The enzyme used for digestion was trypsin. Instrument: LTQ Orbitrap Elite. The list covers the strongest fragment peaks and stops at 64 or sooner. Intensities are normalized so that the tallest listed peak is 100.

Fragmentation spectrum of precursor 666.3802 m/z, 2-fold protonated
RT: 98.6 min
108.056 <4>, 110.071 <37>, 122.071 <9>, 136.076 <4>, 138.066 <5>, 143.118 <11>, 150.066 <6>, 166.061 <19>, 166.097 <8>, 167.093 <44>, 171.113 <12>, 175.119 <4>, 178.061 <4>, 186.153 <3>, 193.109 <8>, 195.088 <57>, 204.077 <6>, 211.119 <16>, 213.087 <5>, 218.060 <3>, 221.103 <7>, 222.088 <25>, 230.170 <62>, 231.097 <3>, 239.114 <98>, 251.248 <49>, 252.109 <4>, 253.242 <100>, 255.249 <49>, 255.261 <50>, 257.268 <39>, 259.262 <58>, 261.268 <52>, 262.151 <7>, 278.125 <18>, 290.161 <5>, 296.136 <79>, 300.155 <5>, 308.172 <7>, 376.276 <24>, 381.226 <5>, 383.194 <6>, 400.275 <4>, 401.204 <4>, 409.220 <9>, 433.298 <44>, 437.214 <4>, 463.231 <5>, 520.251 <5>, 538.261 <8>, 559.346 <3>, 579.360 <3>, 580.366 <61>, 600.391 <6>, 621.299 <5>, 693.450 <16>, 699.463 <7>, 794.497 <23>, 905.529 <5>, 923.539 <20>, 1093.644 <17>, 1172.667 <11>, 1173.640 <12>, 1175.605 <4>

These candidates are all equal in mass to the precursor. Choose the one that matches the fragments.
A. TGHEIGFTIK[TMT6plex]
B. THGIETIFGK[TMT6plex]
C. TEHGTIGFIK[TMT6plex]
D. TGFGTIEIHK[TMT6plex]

B. Matched fragment ions of the b and y series: 4 for A, 11 for B, 3 for C and 1 for D.

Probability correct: 0.99
Fragment assignments: [(110.071, "immonium H"), (211.119, "a(2)"), (221.103, "b(2)-H2O"), (230.170, "intact tag"), (239.114, "b(2)"), (278.125, "b(3)-H2O"), (296.136, "b(3)"), (300.155, "int(GIE)"), (308.172, "int(HGI)"), (376.276, "y(1)"), (381.226, "a(4)"), (401.204, "int(GIET)"), (409.220, "b(4)"), (433.298, "y(2)"), (437.214, "int(HGIE)"), (520.251, "b(5)-H2O"), (538.261, "b(5)"), (580.366, "y(3)"), (621.299, "b(6)-H2O"), (693.450, "y(4)"), (794.497, "y(5)"), (905.529, "y(6)-H2O"), (923.539, "y(6)"), (1093.644, "y(8)")]